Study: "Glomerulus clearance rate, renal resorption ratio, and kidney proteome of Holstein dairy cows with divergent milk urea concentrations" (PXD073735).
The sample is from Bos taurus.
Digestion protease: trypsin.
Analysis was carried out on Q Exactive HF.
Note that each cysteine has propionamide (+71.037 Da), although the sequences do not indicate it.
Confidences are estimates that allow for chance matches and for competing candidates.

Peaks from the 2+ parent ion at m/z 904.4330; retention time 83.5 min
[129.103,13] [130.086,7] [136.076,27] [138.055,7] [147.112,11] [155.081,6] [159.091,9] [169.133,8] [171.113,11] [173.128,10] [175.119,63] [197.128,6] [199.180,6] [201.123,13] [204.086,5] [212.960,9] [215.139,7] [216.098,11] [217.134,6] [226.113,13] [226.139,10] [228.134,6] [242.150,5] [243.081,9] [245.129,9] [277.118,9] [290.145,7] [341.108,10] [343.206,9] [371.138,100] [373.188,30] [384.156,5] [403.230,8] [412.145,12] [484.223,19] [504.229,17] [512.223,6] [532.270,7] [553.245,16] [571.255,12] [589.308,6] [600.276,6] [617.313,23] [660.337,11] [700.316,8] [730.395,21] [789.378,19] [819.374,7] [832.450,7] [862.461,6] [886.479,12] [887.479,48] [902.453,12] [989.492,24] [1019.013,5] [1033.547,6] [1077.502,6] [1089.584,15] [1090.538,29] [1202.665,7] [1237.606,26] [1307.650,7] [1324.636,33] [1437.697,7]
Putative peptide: (pyro)-QMQLSFTSLEQELDR (near certain, 99%)
Modified residues: cyclisation to pyroglutamate on the N-terminus; Elemental formula: C77H122N20O28S; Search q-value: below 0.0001; From protein: Kinectin 1 (KTN1, A0AAA9SFW6); Protein positions: 1177-1191; Species: Bos taurus; Residues the ladder does not order: Q1-M2
Peaks accounted for:
| m/z | ion |
|---|---|
| 173.128 | LS-CO internal |
| 175.119 | y1 |
| 201.123 | LS internal |
| 242.150 | QL internal |
| 243.081 | b2 |
| 290.145 | y2 |
| 371.138 | b3 |
| 373.188 | MQL internal |
| 403.230 | y3 |
| 484.223 | b4 |
| 532.270 | y4 |
| 553.245 | b5-H2O |
| 571.255 | b5 |
| 660.337 | y5 |
| 700.316 | b6-H2O |
| 789.378 | y6 |
| 819.374 | b7 |
| 902.453 | y7 |
| 989.492 | y8 |
| 1090.538 | y9 |
| 1237.606 | y10 |
| 1324.636 | y11 |